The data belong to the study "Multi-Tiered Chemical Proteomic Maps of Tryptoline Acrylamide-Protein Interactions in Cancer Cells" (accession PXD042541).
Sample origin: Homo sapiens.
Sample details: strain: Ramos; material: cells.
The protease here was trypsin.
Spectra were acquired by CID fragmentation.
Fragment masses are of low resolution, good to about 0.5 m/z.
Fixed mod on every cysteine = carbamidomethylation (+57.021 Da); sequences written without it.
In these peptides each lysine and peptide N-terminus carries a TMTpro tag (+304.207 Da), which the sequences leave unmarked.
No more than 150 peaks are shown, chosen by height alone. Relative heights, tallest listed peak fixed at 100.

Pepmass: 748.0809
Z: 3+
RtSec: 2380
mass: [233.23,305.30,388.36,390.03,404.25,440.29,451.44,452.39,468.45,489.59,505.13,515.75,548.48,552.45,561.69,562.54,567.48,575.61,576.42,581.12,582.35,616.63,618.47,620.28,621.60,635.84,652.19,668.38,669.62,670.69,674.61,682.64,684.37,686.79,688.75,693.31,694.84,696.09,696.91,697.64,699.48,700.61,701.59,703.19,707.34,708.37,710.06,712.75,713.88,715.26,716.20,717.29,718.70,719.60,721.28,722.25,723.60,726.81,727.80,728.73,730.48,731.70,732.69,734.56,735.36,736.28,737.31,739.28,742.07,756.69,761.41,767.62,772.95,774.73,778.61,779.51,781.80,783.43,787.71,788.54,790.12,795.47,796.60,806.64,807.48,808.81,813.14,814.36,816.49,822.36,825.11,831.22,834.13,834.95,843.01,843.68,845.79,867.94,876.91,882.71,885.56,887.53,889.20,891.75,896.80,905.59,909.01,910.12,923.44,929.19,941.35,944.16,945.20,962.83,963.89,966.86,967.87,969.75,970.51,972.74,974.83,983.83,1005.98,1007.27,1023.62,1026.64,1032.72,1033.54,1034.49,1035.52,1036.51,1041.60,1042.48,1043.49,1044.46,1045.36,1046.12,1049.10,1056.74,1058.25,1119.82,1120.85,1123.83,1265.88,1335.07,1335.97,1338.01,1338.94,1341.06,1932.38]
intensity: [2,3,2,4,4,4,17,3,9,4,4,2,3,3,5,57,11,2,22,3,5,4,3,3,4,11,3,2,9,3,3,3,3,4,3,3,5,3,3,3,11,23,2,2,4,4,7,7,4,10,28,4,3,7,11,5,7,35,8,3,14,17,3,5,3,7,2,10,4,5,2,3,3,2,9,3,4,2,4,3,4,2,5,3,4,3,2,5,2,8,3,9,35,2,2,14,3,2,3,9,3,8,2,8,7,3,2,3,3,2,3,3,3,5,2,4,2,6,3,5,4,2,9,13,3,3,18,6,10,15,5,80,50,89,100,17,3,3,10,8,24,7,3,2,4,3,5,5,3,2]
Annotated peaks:
451.44  y1 +K
582.35  y2 +M
669.62  y3 +S
756.69  y4 +S
843.68  y5 +S
972.74  y6 +E
1119.82  y7 +F
834.13  y9++ +KD
891.75  y10++ +D
576.42  b3 +GVD
1123.83  b5 +KD
562.54  b5++
635.84  b6++ +F
700.61  b7++ +E
831.22  b10++ +SSS
882.71  y10-H2O++
778.61  b9-H2O++
887.53  b11-H2O++
548.48  a3
452.39  y1 M+1
670.69  y3 M+1
1120.85  y7 M+1
Matches:
1. GVDKDFESSSMK, secure, 99%
Modifications: only the fixed ones
Molecular formula: C79[13C]21H163N17[15N]6O31S
Monoisotopic mass: 2241.2133 Da
Precursor mass error: +3.4 ppm
Intensity explained: 23%
Backbone bonds with an ion: 9 of 11
Organism: Homo sapiens
Measured neutral mass: 2241.221 Da